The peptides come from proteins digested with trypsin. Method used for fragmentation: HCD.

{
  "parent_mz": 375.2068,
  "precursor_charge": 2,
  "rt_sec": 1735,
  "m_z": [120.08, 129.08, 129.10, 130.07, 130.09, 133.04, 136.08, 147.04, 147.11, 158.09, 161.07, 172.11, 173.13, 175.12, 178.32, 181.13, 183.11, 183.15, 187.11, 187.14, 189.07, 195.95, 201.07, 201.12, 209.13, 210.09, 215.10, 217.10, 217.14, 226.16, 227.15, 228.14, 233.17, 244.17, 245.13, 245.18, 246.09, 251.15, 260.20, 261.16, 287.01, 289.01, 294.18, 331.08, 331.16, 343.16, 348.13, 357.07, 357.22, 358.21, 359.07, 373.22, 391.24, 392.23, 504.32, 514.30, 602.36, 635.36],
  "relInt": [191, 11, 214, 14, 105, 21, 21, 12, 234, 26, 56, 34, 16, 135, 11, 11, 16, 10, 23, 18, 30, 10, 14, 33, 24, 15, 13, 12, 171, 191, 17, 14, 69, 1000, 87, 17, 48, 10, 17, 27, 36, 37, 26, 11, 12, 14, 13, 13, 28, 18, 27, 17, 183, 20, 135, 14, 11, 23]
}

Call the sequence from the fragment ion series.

The precursor ion (m/z 375.2068, charge 2+) has a neutral mass of 748.399 Da.

The y ions, taken from the C-terminus, build up from water plus a proton (19.018):
y1 147.11: +128.09 = K
y2 244.17: +97.06 = P
y3 391.24: +147.07 = F
y4 504.32: +113.08 = L/I
y5 635.36: +131.04 = M
Subtracting the last y ion from MH+: 114.05 = maybe N, or G + G

Result: [114.05]MLFPK, incomplete where a mass is shown. Read L as L or I.

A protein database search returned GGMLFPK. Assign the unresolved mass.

Gap 114.05 -> GG (114.043)
The whole peptide comes to 748.394 Da, against 748.399 measured.

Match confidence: almost certain
Peak identities: y1 +K 147.11 | y2 +P 244.17 | y3 +F 391.24 | y4 +L 504.32 | y5 +M 635.36 | b3 +GGM 246.09 | y1-H2O 129.10 | y1-NH3 130.09 | y2-H2O 226.16 | y3-H2O 373.22 | int. GM-CO 161.07 | int. GM 189.07 | int. FP-CO 217.14 | int. LF-CO 233.17 | int. FP 245.13 | int. LF 261.16 | int. LFP 358.21 | imm(F) 120.08